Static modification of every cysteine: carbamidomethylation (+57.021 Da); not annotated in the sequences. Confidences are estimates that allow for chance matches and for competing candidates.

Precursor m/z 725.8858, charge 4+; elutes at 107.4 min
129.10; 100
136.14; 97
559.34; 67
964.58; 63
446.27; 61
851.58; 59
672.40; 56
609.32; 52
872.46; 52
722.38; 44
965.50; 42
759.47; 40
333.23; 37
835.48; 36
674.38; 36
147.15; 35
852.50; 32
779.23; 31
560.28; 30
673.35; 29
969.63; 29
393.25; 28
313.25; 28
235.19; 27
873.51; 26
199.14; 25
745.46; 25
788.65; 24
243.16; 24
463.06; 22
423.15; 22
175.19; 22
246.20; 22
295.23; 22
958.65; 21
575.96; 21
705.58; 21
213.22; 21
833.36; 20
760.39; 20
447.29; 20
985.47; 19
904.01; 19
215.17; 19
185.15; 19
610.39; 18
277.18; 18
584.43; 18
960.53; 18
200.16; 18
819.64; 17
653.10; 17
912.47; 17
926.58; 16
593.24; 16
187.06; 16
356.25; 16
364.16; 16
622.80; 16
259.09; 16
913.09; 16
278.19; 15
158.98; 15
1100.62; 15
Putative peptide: AKLSTEELLDAFKEM(ox)TLLELSEFVK
Chance of being right: 99%
Alternatives: none
Molecular formula: C131H214N28O43S; Error: +0.0 ppm; Explained intensity: 41%; Backbone bonds with an ion: 14 of 24; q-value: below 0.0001; Protein: Large ribosomal subunit protein bL12 (rplL, I7G5C1); Residues: 2-26; Measured neutral mass: 2899.514 Da
Ions assigned: y1-H2O at 129.10, y1 at 147.15, y2 at 246.20, b3-H2O at 295.23, b3 at 313.25, y3 at 393.25, y5 at 609.32, y5 isotope at 610.39, y6 at 722.38, b7 at 759.47, b7 isotope at 760.39, b14^2 at 788.65, y7 at 851.58, y7 isotope at 852.50, b8 at 872.46, b8 isotope at 873.51, b16^2 at 912.47, y16^2 at 958.65, y8 at 964.58, y8 isotope at 965.50, b9 at 985.47, b10 at 1100.62

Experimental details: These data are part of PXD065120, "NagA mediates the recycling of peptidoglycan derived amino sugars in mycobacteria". Biological source: Mycolicibacterium smegmatis. Sample details: material: whole cells; medium: Middlebrook 7H9; time: mid-exponential phase (OD600 0.8); genotype: wild type. The sample was digested using trypsin. For these measurements the instrument was Orbitrap Fusion. Fragment masses are of low resolution, good to about 0.5 m/z.